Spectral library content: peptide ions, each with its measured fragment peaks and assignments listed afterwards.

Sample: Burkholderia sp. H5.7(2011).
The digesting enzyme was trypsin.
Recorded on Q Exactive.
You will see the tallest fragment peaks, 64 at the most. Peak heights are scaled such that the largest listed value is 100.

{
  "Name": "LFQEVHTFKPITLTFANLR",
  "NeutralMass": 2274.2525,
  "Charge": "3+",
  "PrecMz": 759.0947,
  "Mz": [175.119, 183.150, 187.145, 197.129, 201.124, 207.729, 211.145, 233.165, 239.114, 258.109, 261.160, 276.134, 276.167, 294.182, 303.664, 312.192, 357.175, 389.219, 402.246, 405.176, 473.284, 496.266, 514.279, 515.272, 518.260, 519.273, 564.329, 573.337, 573.841, 578.257, 620.353, 721.401, 721.726, 754.390, 790.430, 821.466, 829.968, 830.478, 834.483, 838.427, 855.435, 871.448, 880.005, 918.498, 935.533, 944.531, 985.495, 999.551, 1000.537, 1002.496, 1008.564, 1048.613, 1049.628, 1082.093, 1130.593, 1131.589, 1145.669, 1146.671, 1148.643, 1273.750, 1274.760, 1420.825, 1421.818, 1522.867],
  "intensity": [22, 50, 10, 9, 8, 12, 20, 67, 20, 17, 23, 13, 6, 9, 8, 12, 5, 16, 5, 10, 18, 5, 11, 7, 18, 11, 9, 9, 11, 8, 44, 85, 9, 11, 5, 12, 9, 30, 43, 5, 10, 9, 10, 10, 100, 18, 8, 20, 12, 12, 29, 17, 18, 13, 10, 12, 84, 90, 10, 11, 12, 8, 11, 11],
  "label": ["y1", "PI-CO internal", "", "", "", "", "PI internal", "a2", "HT internal", "QE internal", "b2", "FQ internal", "", "PIT-H2O internal", "", "PIT internal", "QEV internal", "b3", "y3", "FQE internal", "y4", "", "HTFK internal", "", "b4", "", "y10-H2O++", "y10++", "y10++ isotope", "", "y5", "y6", "", "b6", "", "y14-NH3++", "y14++", "", "y7", "", "b7", "", "", "y8-NH3", "y8", "", "", "y17-NH3++", "", "b8", "", "y9", "", "", "b9", "b9 isotope", "y10", "y10 isotope", "", "y11", "y11 isotope", "y12", "y12 isotope", ""]
}
Match probability: 99%

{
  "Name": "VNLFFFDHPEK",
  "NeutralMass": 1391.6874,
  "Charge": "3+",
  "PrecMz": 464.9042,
  "Mz": [103.054, 110.060, 110.072, 120.081, 127.087, 129.103, 130.087, 136.076, 141.103, 143.118, 147.113, 155.118, 169.098, 175.120, 183.113, 186.124, 197.092, 199.108, 200.140, 208.831, 211.109, 214.119, 225.098, 227.102, 228.134, 233.165, 235.119, 245.114, 253.094, 258.146, 261.161, 267.149, 276.156, 282.182, 295.144, 313.154, 327.204, 330.181, 355.200, 358.176, 373.209, 375.203, 386.687, 400.162, 410.172, 428.156, 429.250, 460.219, 492.258, 510.268, 519.233, 533.754, 547.229, 625.296, 626.277, 666.299, 694.302, 695.295, 754.352, 772.363, 901.419, 919.432, 921.424, 1066.501],
  "intensity": [2, 1, 13, 100, 5, 8, 5, 1, 2, 3, 8, 5, 13, 3, 13, 6, 13, 3, 33, 4, 1, 29, 4, 5, 10, 22, 4, 1, 3, 3, 7, 23, 4, 9, 6, 3, 3, 12, 1, 4, 33, 7, 3, 10, 1, 1, 7, 12, 10, 17, 9, 3, 9, 11, 3, 4, 6, 2, 3, 28, 4, 36, 3, 15],
  "label": ["", "", "immonium H", "immonium F", "", "y1-H2O", "y1-NH3", "", "", "", "y1", "", "", "", "", "a2", "b2-NH3", "PE-CO internal", "NL-CO internal", "", "", "b2", "DH-CO internal", "PE internal", "NL internal", "LF-CO internal", "HP internal", "", "DH internal", "y2-H2O", "LF internal", "FF-CO internal", "y2", "", "FF internal", "y5++", "b3", "", "y3-H2O", "", "y3", "NLF internal", "y6++", "FDH internal", "FFD internal", "", "", "y7++", "y4-H2O", "y4", "", "y8++", "FFDH internal", "y5", "", "", "", "", "y6-H2O", "y6", "y7-H2O", "y7", "", "y8"]
}
Match probability: 99%

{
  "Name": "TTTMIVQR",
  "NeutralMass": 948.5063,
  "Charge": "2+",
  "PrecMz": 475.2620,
  "Mz": [70.066, 72.081, 74.061, 84.045, 84.081, 86.097, 101.072, 102.055, 104.054, 110.072, 112.076, 112.087, 120.081, 129.103, 130.087, 136.076, 141.066, 143.119, 147.113, 157.097, 159.077, 167.093, 175.105, 175.120, 180.103, 185.092, 203.103, 205.101, 207.097, 209.057, 215.086, 228.135, 233.096, 240.134, 268.132, 269.129, 272.173, 286.142, 303.178, 304.149, 344.686, 366.208, 385.221, 402.246, 407.728, 427.723, 445.244, 458.251, 488.757, 515.331, 564.041, 564.290, 566.292, 646.373, 647.374, 648.374, 649.370, 705.398, 747.414, 748.422, 749.421, 809.445, 810.447, 850.467],
  "intensity": [29, 19, 47, 21, 34, 43, 7, 3, 3, 8, 9, 3, 8, 22, 57, 16, 3, 6, 6, 36, 8, 6, 46, 27, 7, 29, 33, 11, 5, 7, 3, 5, 8, 3, 8, 5, 3, 24, 14, 3, 3, 3, 3, 38, 27, 5, 11, 7, 11, 42, 12, 7, 3, 9, 22, 57, 8, 3, 8, 31, 100, 3, 3, 6],
  "label": ["", "immonium V", "a1", "immonium Q-NH3", "", "immonium L/I", "immonium Q", "", "immonium M", "", "", "immonium R-NH3", "", "", "", "", "", "", "", "", "", "", "a2", "y1", "", "b2-H2O", "b2", "", "", "", "", "", "", "", "", "", "", "b3-H2O", "y2", "b3", "", "", "y3-NH3", "y3", "", "", "", "", "", "y4", "", "", "", "y5", "", "", "", "", "y6", "", "", "", "", ""]
}
Match probability: 99%

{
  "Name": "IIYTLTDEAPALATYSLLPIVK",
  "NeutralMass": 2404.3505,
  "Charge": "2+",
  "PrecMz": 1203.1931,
  "Mz": [199.181, 208.892, 211.145, 215.140, 227.175, 237.125, 246.182, 265.119, 310.213, 328.225, 353.220, 360.192, 378.203, 390.240, 417.168, 423.297, 436.259, 456.318, 461.243, 473.275, 479.251, 491.286, 530.243, 556.310, 569.405, 574.324, 586.360, 594.280, 604.361, 643.326, 687.406, 704.359, 726.374, 769.519, 776.341, 794.357, 817.441, 836.412, 839.440, 871.433, 889.428, 907.439, 912.518, 930.521, 931.529, 1002.518, 1003.525, 1020.521, 1033.619, 1034.646, 1104.663, 1105.687, 1385.842, 1386.844, 1388.838, 1456.867, 1457.879, 1585.916, 1586.916, 1701.950, 1801.999, 1803.002, 1803.978, 1916.062],
  "intensity": [16, 9, 5, 4, 33, 3, 10, 12, 15, 5, 5, 20, 8, 14, 4, 5, 3, 71, 3, 26, 3, 20, 3, 3, 15, 3, 10, 3, 3, 3, 3, 3, 4, 9, 3, 3, 9, 3, 3, 3, 4, 5, 3, 11, 15, 3, 8, 3, 10, 4, 10, 14, 59, 100, 3, 13, 23, 4, 10, 15, 7, 24, 17, 3],
  "label": ["a2", "", "LP internal", "TL internal", "b2", "YT-CO internal", "y2", "YT internal", "PIV internal", "", "APAL internal", "IYT-H2O internal", "IYT internal", "b3", "", "LPIV internal", "", "y4", "", "b4-H2O", "YTLT internal", "b4", "", "", "y5", "", "b5-H2O", "", "b5", "", "b6-H2O", "", "", "y7", "", "", "", "", "", "", "", "", "", "", "", "b9-H2O", "", "b9", "y9", "", "y10", "", "y13", "y13 isotope", "", "y14", "", "y15", "", "", "y17", "", "", ""]
}
Match probability: 99%

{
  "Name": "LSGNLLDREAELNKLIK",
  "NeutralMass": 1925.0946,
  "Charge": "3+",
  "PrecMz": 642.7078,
  "Mz": [136.076, 143.118, 147.113, 155.118, 171.113, 173.129, 175.119, 197.165, 199.180, 200.140, 201.124, 215.140, 226.119, 235.118, 240.135, 243.141, 259.103, 260.197, 372.191, 373.281, 440.251, 469.315, 589.300, 603.312, 607.365, 608.288, 664.882, 674.889, 716.385, 721.426, 724.898, 725.401, 728.501, 733.907, 736.360, 757.372, 768.412, 768.913, 777.419, 777.944, 778.468, 790.452, 790.938, 813.445, 826.491, 833.961, 834.981, 835.493, 851.385, 854.986, 863.498, 870.447, 871.451, 896.448, 898.007, 898.509, 898.997, 907.015, 912.000, 991.467, 998.507, 1085.524, 1198.619, 1312.652],
  "intensity": [12, 8, 22, 7, 7, 46, 17, 6, 8, 8, 30, 13, 9, 6, 9, 6, 8, 14, 9, 14, 7, 7, 6, 11, 9, 9, 12, 7, 7, 30, 8, 9, 7, 15, 9, 8, 11, 11, 27, 19, 15, 9, 8, 16, 7, 15, 13, 10, 9, 10, 72, 6, 7, 15, 10, 14, 15, 100, 7, 7, 8, 8, 11, 8],
  "label": ["", "", "y1", "", "", "a2", "", "", "", "", "b2", "", "", "", "b3-H2O", "", "SGN internal", "y2", "b4", "y3", "", "LNKL internal", "", "", "y10++", "", "y11++", "", "", "y12++", "", "", "y6", "", "", "", "b14-H2O++", "b14-NH3++", "b14++", "", "", "", "", "", "", "b15++", "y14++", "", "", "y15-NH3++", "y15++", "", "", "", "y16-H2O++", "y16-NH3++", "", "y16++", "", "", "", "", "b11", ""]
}
Match probability: 99%

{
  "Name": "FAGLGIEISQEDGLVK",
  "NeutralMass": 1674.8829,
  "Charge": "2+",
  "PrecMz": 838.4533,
  "Mz": [120.081, 129.103, 130.086, 136.076, 143.118, 147.113, 171.113, 175.119, 183.149, 191.118, 204.135, 215.139, 219.113, 228.135, 231.114, 242.150, 243.135, 246.181, 276.135, 287.176, 299.171, 300.156, 313.224, 333.156, 341.219, 344.198, 361.223, 384.261, 389.219, 401.220, 412.254, 416.289, 418.245, 446.239, 457.281, 514.301, 531.323, 541.307, 559.323, 575.284, 630.270, 642.344, 660.362, 670.354, 688.364, 771.385, 788.419, 823.426, 872.399, 875.449, 877.987, 891.476, 899.482, 922.488, 988.531, 993.493, 1012.566, 1099.562, 1117.578, 1230.656, 1270.654, 1287.681, 1400.741, 1457.779],
  "intensity": [55, 16, 7, 11, 27, 17, 15, 8, 9, 25, 6, 7, 41, 11, 6, 7, 7, 9, 100, 6, 10, 10, 8, 7, 6, 11, 34, 8, 9, 9, 7, 49, 22, 16, 8, 10, 36, 8, 6, 6, 6, 7, 17, 9, 8, 7, 10, 7, 6, 68, 8, 6, 6, 7, 40, 6, 6, 10, 75, 16, 7, 64, 6, 10],
  "label": ["immonium F", "y1-H2O", "y1-NH3", "", "GL-CO internal", "y1", "GL internal", "", "", "a2", "", "IE-CO internal", "b2", "GLG internal", "", "AGL internal", "IE internal", "y2", "b3", "", "AGLG internal", "GIE internal", "", "", "GLGI internal", "", "a4", "", "b4", "", "", "y4", "a5", "b5", "", "", "y5", "b6-H2O", "b6", "", "", "y6-H2O", "y6", "b7-H2O", "b7", "y7-NH3", "y7", "", "", "y8", "", "", "", "", "y9", "", "", "y10-H2O", "y10", "y11", "y12-NH3", "y12", "", "y14"]
}
Match probability: 99%